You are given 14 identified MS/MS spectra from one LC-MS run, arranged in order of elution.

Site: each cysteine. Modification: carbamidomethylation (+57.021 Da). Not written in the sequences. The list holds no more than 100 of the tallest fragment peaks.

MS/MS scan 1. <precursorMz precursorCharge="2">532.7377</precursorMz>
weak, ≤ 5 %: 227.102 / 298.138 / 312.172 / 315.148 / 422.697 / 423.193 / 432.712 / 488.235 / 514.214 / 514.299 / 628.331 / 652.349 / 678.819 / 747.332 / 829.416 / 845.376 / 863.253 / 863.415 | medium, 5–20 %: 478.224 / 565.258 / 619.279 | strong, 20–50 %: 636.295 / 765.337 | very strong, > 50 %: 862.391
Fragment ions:
478.224,y4
565.258,y5 +S
636.295,y6 +A
765.337,y7 +E
862.391,y8 +P
747.332,y7-H2O
422.697,y8-H2O^2
227.102,internal PE
298.138,internal PEA
514.214,internal PEASE
Sequence: AMPEASESSR (secure)
Formula: C41H69N13O18S
Theoretical neutral mass: 1063.4604 Da
Matched intensity: 87%

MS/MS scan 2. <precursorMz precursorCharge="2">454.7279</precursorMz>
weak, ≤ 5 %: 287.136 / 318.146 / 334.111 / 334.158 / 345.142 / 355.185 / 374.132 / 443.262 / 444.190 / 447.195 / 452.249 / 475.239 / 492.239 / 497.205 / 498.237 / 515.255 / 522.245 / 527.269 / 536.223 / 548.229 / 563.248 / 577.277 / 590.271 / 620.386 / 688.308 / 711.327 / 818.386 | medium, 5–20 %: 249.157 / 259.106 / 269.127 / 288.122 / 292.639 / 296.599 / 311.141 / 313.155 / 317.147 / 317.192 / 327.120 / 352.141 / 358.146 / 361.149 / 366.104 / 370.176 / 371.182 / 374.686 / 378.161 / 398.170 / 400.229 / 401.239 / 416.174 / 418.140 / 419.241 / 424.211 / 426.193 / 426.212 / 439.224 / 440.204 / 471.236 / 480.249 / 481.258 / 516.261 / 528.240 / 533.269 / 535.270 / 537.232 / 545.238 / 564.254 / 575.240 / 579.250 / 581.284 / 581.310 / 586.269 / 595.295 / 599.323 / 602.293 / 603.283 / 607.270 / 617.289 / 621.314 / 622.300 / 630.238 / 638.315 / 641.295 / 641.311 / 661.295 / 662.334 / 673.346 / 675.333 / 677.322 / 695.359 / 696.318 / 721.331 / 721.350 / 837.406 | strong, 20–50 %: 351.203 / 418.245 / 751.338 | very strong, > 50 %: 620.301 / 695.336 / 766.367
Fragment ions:
351.203,y3 +FGK
480.249,y4 +E
581.284,y5 +T
638.315,y6 +G
695.336,y7 +G
766.367,y8 +A
837.406,y9 +A
620.301,y6-H2O
677.322,y7-H2O
374.686,y8-H2O^2
287.136,internal AGGT
288.122,internal GTE
345.142,internal GGTE
Sequence: AAAGGTEFGK (secure)
Formula: C39H61N11O14
Theoretical neutral mass: 907.4399 Da
Matched intensity: 36%

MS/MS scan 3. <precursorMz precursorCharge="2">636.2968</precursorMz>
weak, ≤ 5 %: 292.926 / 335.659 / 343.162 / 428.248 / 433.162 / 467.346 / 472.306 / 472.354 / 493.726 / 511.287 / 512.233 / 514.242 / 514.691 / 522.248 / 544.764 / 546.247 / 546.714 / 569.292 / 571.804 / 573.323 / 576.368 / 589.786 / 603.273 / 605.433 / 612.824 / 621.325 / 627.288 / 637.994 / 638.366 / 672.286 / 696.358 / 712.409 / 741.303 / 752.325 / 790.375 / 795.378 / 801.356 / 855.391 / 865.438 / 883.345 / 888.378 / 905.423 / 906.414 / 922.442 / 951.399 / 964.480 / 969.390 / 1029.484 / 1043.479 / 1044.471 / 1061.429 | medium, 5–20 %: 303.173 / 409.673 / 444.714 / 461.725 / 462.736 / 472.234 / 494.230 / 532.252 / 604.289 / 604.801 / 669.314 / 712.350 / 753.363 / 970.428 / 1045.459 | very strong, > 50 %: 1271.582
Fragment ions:
303.173,y2 +QR
532.252,y5 +GGD
669.314,y6 +H
493.726,y9^2 +GLM(+15.99)
1043.479,y10 +G
343.162,b4
603.273,b6 +LM(+15.99)
514.242,y5-H2O
951.399,b10-H2O
627.288,precursor-H2O^2
1271.582,precursor
Sequence: DLGGLM(+15.99)HGGDQR (probable)
Formula: C50H82N18O19S
Theoretical neutral mass: 1270.5724 Da
Matched intensity: 38%

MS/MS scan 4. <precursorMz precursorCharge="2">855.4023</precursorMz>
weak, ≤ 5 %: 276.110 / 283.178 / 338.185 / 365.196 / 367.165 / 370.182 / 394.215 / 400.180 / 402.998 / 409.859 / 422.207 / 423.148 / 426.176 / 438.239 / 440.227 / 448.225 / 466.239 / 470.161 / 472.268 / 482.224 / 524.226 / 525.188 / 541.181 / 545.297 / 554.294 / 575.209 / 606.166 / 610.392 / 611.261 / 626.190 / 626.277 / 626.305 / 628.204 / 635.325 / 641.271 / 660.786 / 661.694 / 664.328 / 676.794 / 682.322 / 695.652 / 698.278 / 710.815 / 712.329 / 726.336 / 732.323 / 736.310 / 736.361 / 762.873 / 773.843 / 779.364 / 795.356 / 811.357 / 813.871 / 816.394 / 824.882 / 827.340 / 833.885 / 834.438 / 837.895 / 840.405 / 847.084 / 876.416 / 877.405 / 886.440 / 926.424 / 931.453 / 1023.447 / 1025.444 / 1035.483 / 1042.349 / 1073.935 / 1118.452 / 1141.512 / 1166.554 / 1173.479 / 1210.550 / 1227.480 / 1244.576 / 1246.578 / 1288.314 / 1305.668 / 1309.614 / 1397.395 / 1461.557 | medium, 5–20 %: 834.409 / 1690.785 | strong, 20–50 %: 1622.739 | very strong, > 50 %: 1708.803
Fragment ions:
524.226,y4
779.364,y7 +PTG
876.416,y8 +P
1244.576,y12
365.196,b4
466.239,b5 +T
834.409,b9
931.453,b10 +P
448.225,b5-H2O
816.394,b9-H2O
Sequence: VGAHTPAEAPPTGFDDK (probable)
Formula: C75H112N20O26
Theoretical neutral mass: 1708.8057 Da
Matched intensity: 9%

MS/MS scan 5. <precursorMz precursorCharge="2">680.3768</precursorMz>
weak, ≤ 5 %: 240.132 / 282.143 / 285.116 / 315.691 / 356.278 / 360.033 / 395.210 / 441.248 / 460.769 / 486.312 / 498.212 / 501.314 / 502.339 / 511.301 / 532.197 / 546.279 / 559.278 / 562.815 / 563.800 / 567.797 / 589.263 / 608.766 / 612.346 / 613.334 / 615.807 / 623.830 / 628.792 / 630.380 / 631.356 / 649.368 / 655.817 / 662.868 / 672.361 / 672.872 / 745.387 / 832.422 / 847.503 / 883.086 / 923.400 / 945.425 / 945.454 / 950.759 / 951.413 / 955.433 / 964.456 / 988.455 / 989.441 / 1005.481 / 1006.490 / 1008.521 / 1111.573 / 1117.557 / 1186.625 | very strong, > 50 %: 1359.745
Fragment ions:
630.380,y5
315.691,y5^2
745.387,y6 +D
1005.481,y8 +ME
623.830,y10^2 +LK
486.312,b4
612.346,y5-H2O
613.334,y5-NH3
988.455,y8-NH3
1111.573,b9-NH3
1359.745,precursor
1006.490,y8 M+1
Sequence: LLKMEDELRGR (probable)
Formula: C57H102N18O18S
Theoretical neutral mass: 1358.7340 Da
Matched intensity: 62%

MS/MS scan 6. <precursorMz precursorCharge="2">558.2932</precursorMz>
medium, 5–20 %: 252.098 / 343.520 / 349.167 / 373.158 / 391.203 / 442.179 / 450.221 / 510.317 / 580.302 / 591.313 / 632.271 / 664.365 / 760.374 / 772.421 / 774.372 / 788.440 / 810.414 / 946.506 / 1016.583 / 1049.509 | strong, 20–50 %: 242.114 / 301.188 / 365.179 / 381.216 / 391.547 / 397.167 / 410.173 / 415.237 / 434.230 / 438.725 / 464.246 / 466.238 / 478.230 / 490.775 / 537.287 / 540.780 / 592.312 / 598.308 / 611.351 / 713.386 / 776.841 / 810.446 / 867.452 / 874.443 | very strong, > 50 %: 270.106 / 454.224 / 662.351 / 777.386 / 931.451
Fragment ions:
391.203,y3 +M(+15.99)PK
478.230,y4 +S
591.313,y5 +L
662.351,y6 +A
777.386,y7 +D
874.443,y8 +P
931.451,y9 +G
466.238,y9^2
454.224,b5
867.452,y9-CH4SO
434.230,y9-CH4SO^2
270.106,internal GPD
Sequence: ALGPDALSM(+15.99)PK (secure)
Formula: C48H82N12O16S
Theoretical neutral mass: 1114.5692 Da
Matched intensity: 42%

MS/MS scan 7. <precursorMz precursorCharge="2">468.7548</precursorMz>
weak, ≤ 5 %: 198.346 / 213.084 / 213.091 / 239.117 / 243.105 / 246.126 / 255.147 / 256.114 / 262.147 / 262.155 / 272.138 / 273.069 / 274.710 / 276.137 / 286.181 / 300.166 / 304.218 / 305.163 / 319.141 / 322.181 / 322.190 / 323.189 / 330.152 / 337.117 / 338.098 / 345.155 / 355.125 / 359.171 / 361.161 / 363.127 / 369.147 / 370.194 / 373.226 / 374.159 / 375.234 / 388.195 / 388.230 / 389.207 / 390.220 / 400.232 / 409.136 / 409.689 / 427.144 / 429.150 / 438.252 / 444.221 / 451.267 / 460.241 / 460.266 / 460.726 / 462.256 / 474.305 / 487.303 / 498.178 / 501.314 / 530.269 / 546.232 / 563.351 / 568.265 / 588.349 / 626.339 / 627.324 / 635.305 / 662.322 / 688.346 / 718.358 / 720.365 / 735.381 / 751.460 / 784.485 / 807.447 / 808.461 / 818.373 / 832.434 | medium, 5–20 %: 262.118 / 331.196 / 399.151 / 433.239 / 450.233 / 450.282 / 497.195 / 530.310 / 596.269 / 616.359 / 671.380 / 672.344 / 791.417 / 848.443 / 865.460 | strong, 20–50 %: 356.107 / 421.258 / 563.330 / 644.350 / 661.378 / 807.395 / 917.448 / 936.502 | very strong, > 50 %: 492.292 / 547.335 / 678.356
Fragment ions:
450.282,y3 +FKR
547.335,y4 +P
661.378,y5 +N
331.196,y5^2
808.461,y6 +F
865.460,y7 +G
433.239,y7^2
276.137,b3 +AGF
530.310,y4-NH3
644.350,y5-NH3
791.417,y6-NH3
848.443,y7-NH3
460.241,precursor-NH3^2
936.502,precursor
319.141,internal GFN
359.171,internal FNP
373.226,internal PFK
Sequence: AGFNPFKR (secure)
Formula: C44H65N13O10
Theoretical neutral mass: 935.4977 Da
Matched intensity: 36%
Likely also present: SLM(+15.99)NVLSR (2+), giving y3 375.234, y4 474.305, y5 588.349, y6 735.381

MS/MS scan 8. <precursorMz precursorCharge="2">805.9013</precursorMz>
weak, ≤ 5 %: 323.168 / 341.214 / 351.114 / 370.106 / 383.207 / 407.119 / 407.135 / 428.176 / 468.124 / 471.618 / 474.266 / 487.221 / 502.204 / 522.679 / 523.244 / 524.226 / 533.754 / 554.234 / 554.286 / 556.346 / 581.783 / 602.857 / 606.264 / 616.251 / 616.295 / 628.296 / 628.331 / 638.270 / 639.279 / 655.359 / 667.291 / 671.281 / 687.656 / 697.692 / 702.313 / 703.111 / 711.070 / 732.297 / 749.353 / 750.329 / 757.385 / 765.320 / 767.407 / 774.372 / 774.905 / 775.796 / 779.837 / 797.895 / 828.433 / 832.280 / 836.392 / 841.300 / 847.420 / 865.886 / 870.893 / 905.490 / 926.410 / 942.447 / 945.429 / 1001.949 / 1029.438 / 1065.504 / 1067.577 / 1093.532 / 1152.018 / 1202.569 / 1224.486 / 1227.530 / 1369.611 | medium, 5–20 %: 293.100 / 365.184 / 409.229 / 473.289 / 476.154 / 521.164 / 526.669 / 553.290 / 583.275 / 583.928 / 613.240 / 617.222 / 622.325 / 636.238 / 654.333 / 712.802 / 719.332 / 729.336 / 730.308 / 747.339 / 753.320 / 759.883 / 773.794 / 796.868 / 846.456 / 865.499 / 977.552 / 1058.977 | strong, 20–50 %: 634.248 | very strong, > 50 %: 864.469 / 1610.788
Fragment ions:
409.229,y3 +PHR
553.290,y5 +GS
654.333,y6 +T
767.407,y7 +I
864.469,y8 +P
977.552,y9 +L
407.119,b4
521.164,b5 +N
634.248,b6 +I
747.339,b7 +L
1202.569,b12
846.456,y8-H2O
616.251,b6-H2O
617.222,b6-NH3
729.336,b7-H2O
730.308,b7-NH3
719.332,a7
1610.788,precursor
Sequence: M(+15.99)SGDNILPITGSPHR (secure)
Formula: C67H111N21O23S
Theoretical neutral mass: 1609.7882 Da
Matched intensity: 48%

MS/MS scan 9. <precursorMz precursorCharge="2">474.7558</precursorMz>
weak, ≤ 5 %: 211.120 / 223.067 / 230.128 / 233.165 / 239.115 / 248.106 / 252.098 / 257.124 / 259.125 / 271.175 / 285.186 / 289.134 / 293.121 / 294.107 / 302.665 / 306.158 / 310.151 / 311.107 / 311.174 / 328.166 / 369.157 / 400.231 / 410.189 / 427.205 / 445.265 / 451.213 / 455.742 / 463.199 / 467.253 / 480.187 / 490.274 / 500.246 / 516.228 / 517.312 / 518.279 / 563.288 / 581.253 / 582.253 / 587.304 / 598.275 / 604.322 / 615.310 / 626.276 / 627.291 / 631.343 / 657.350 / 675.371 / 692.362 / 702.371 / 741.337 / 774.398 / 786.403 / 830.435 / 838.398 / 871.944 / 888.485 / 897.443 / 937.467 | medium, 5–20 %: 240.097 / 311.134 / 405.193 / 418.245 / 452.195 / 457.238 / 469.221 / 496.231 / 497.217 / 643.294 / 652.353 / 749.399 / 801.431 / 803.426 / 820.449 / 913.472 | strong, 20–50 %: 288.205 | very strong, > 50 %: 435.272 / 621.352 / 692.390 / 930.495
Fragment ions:
288.205,y2 +LR
435.272,y3 +F
621.352,y4 +W
311.174,y4^2
692.390,y5 +A
820.449,y6 +Q
257.124,b2 +QQ
328.166,b3 +A
774.398,b6 +WFL
271.175,y2-NH3
418.245,y3-NH3
604.322,y4-NH3
302.665,y4-NH3^2
675.371,y5-NH3
803.426,y6-NH3
239.115,b2-H2O
240.097,b2-NH3
310.151,b3-H2O
311.134,b3-NH3
496.231,b4-H2O
497.217,b4-NH3
643.294,b5-H2O
405.193,internal AWF
518.279,internal AWFL
Sequence: QQAWFLR (secure)
Formula: C45H65N13O10
Theoretical neutral mass: 947.4977 Da
Matched intensity: 63%

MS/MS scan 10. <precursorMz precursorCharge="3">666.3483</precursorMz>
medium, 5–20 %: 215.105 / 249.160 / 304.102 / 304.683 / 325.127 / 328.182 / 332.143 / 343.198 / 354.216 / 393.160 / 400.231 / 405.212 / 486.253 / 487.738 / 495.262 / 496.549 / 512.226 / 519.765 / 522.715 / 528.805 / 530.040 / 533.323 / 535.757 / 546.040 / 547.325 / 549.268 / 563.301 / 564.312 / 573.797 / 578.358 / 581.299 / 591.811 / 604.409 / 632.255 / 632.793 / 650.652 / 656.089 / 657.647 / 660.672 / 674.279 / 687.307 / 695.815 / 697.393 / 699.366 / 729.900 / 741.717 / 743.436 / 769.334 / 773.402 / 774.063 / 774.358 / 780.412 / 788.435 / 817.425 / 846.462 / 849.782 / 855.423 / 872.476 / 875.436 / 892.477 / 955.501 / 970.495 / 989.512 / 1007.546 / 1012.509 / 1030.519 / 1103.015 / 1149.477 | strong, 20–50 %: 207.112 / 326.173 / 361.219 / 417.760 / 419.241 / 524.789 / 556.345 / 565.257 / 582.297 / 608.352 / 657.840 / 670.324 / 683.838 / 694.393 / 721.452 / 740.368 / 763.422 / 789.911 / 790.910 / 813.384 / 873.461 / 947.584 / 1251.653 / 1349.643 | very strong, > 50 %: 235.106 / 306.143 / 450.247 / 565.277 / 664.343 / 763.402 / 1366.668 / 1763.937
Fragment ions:
581.299,y4
694.393,y5 +L
1251.653,y11
1366.668,y12 +D
683.838,y12^2
740.368,y13^2 +I
789.911,y14^2 +V
846.462,y15^2 +I
235.106,b2 +YA
306.143,b3 +A
400.231,y3-H2O
563.301,y4-H2O
582.297,y10-NH3^2
1349.643,y12-NH3
873.461,y16-NH3^2
207.112,a2
660.672,precursor-NH3^3
Sequence: YAAIVIDANSGEVLYDKR (probable)
Formula: C89H141N23O29
Theoretical neutral mass: 1996.0266 Da
Matched intensity: 26%
Likely also present: KQLTHLLIYNNGEHPHQAQNPEVVDFAGR (5+), giving y4 450.247, y5 565.277, b5 608.352, y6 664.343, y9 989.512

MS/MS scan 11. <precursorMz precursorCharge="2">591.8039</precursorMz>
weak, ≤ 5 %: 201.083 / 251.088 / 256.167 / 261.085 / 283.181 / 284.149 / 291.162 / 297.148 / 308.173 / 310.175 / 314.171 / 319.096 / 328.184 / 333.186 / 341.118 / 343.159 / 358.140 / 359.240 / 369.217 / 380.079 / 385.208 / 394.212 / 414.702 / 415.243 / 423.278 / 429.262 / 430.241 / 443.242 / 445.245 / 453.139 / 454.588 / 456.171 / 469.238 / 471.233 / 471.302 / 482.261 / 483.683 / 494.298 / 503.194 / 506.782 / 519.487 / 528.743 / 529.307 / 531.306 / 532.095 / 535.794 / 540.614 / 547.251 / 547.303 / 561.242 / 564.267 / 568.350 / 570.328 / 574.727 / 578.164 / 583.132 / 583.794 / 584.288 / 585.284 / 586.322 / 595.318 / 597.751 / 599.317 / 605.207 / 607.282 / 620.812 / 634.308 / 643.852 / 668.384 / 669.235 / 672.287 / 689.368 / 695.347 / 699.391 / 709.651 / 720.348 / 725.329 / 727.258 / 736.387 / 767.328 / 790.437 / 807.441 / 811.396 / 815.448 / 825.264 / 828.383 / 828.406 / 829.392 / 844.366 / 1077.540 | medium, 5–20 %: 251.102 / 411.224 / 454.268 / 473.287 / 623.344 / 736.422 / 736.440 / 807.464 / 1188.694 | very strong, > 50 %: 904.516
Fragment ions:
310.175,y2 +YK
494.298,y4 +AL
623.344,y5 +E
736.422,y6 +L
807.464,y7 +A
904.516,y8 +P
790.437,y7-NH3
261.085,b2-H2O
358.140,b3-H2O
251.102,a2
314.171,internal ALE
385.208,internal ALEA
411.224,internal PALE
445.245,internal YPAL
482.261,internal PALEA
Sequence: DYPALEALYK (secure)
Formula: C56H83N11O17
Theoretical neutral mass: 1181.5968 Da
Matched intensity: 54%
Likely also present: HGIYLEDLFVRPSAR (3+), giving b3 308.173, y3 333.186, y4 430.241, b4 471.233

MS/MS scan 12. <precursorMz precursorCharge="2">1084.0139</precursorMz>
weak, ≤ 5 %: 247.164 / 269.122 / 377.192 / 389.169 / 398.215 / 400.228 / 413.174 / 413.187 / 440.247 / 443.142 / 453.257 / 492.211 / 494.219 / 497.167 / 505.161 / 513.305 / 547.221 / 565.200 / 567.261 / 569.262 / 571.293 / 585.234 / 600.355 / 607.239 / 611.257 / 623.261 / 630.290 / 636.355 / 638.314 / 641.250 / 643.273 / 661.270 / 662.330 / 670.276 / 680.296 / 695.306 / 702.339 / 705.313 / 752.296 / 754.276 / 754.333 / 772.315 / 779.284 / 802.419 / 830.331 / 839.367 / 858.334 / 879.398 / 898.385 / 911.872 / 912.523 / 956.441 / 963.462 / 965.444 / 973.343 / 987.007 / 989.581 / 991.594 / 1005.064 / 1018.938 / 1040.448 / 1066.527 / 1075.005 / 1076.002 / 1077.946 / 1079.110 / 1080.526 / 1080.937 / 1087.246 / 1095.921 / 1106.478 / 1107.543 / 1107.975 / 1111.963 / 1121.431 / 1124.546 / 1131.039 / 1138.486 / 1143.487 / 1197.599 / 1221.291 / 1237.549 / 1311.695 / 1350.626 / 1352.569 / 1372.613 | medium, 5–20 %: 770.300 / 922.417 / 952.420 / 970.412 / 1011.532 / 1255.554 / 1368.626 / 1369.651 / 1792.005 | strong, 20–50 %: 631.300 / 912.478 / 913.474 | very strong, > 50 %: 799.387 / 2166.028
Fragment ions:
631.300,y6
702.339,y7 +A
799.387,y8 +P
912.478,y9 +L
1011.532,y10 +V
1197.599,y12 +DA
492.211,b4
607.239,b5 +D
770.300,b6 +Y
970.412,b8 +SL
1255.554,b11 +DAV
1368.626,b12 +L
752.296,b6-H2O
952.420,b8-H2O
1138.486,b10-H2O
1237.549,b11-H2O
1350.626,b12-H2O
1075.005,precursor-H2O^2
913.474,y9 M+1
Sequence: TFENDYSLDAVLPAPGACAR (probable)
Formula: C94H143N25O32S
Theoretical neutral mass: 2166.0052 Da
Matched intensity: 49%

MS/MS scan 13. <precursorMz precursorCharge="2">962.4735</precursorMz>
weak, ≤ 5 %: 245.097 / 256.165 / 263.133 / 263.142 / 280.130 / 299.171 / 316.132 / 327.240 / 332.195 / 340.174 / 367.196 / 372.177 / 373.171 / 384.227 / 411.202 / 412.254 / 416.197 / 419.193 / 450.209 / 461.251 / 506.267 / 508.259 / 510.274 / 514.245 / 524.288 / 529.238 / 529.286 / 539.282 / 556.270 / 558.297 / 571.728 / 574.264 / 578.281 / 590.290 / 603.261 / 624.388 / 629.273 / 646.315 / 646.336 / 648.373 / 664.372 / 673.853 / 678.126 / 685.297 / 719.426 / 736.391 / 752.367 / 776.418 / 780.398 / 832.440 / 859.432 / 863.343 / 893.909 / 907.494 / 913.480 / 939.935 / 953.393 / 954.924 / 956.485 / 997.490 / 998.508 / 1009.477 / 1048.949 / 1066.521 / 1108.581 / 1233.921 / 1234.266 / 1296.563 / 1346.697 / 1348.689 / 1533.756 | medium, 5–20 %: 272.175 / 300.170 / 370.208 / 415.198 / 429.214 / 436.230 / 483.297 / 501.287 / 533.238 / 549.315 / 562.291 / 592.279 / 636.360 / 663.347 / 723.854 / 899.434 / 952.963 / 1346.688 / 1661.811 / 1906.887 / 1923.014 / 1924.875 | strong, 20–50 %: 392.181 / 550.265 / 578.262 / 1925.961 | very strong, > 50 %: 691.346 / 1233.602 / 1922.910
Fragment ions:
436.230,y3 +FNR
549.315,y4 +L
719.426,y6 +AV
1233.602,y11
1346.688,y12 +L
673.853,y12^2
1661.811,y14 +EW
263.142,b2 +YV
392.181,b3 +E
578.262,b4 +W
691.346,b5 +L
859.432,b7 +PA
550.265,a4
663.347,a5
411.202,internal EWL-H2O
415.198,internal VEW
429.214,internal EWL
Sequence: YVEWLPACGEAVLFNR (secure)
Formula: C89H130N22O24S
Theoretical neutral mass: 1922.9349 Da
Matched intensity: 47%

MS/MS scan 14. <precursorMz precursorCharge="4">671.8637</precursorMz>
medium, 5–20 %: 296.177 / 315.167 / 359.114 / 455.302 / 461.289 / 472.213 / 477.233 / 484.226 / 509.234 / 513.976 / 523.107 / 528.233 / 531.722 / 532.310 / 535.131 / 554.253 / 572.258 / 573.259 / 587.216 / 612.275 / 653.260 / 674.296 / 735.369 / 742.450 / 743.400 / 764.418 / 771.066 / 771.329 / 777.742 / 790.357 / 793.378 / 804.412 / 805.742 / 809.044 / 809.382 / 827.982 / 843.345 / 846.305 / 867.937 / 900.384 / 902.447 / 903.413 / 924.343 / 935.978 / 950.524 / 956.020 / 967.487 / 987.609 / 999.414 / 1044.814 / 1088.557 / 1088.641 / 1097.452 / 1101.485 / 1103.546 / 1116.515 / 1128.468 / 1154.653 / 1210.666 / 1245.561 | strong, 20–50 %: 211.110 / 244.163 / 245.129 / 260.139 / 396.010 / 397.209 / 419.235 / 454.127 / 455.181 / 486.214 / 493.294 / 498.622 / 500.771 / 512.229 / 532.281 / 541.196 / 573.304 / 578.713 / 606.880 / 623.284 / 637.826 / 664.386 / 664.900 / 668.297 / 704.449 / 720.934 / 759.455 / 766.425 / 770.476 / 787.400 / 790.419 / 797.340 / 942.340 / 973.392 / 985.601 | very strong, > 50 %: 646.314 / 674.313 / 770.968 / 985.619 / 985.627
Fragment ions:
244.163,y2 +PK
704.449,y6
985.619,y9 +PLA
606.880,y11^2 +NI
664.386,y12^2 +D
720.934,y13^2 +L
770.476,y14^2 +V
513.976,y14^3
827.982,y15^2 +D
674.313,b6
787.400,b7 +L
573.259,b10^2 +NED
528.233,b5-NH3
1128.468,b10-NH3
646.314,a6
461.289,internal HIPL
Sequence: TRDTAELNEDVLDNIPLAHIPLPK (probable)
Formula: C118H194N32O39
Theoretical neutral mass: 2683.4181 Da
Matched intensity: 25%

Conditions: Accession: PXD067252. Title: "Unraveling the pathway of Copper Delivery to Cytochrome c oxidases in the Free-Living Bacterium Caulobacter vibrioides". Biological source: Caulobacter vibrioides NA1000. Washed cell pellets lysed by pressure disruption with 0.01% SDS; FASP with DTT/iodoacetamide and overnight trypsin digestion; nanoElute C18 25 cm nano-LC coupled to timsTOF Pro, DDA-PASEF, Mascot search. Sample details: strain: NA1000; material: whole cells. Digestion: trypsin. Spectra from timsTOF Pro.